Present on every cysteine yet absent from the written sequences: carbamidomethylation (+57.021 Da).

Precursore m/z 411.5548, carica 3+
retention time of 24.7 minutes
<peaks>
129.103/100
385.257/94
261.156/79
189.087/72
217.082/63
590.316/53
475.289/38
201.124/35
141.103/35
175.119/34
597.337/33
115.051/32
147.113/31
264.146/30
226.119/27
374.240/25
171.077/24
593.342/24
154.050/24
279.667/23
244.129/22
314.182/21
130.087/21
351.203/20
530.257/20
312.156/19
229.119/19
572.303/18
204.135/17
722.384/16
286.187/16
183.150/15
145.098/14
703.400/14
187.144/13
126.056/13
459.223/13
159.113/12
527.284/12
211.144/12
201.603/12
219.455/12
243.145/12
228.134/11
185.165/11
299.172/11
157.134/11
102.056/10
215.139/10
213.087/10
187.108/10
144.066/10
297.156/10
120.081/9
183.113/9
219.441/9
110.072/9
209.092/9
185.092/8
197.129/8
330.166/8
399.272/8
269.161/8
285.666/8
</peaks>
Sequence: SEK(gg)ALDTLNK
Assignment confidence: 0.99
Modified residues: a diglycine remnant of ubiquitin on K3 | Formula: C51H89N15O20 | Theoretical neutral mass: 1231.6408 Da | Precursor error: +1.4 ppm | Intensity explained: 43% | Bond coverage: 8 of 9 | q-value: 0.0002 | Taxon: Homo sapiens
Peak annotations: 102.056 -> E immonium; 129.103 -> y1-H2O; 130.087 -> y1-NH3; 147.113 -> y1; 189.087 -> a2; 217.082 -> b2; 243.145 -> y2-H2O; 244.129 -> y2-NH3; 261.156 -> y2; 312.156 -> int(LDT-H2O); 330.166 -> int(LDT); 374.240 -> y3; 459.223 -> b3; 475.289 -> y4; 530.257 -> b4; 572.303 -> y5-H2O; 590.316 -> y5; 703.400 -> y6

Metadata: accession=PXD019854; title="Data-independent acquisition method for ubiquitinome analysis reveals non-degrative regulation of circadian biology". Derived from Homo sapiens. Lysis in SDC buffer, reduction/alkylation, trypsin/LysC digestion; basic reversed-phase fractionation into 96 fractions concatenated into pools; K-ε-GG antibody diGly enrichment; nanoLC (50 cm C18) on Q Exactive HF-X, DDA Top12 HCD for library. The sample: strain: U2OS; material: cells; treatment: MG132 (proteasome inhibitor); dose: 10 µM; time: 4 h; medium: DMEM with 10% fetal bovine serum; extract: diGly (K-ε-GG) antibody enrichment; fraction: pool P1. Digestion enzyme: trypsin. Ions fragmented via HCD.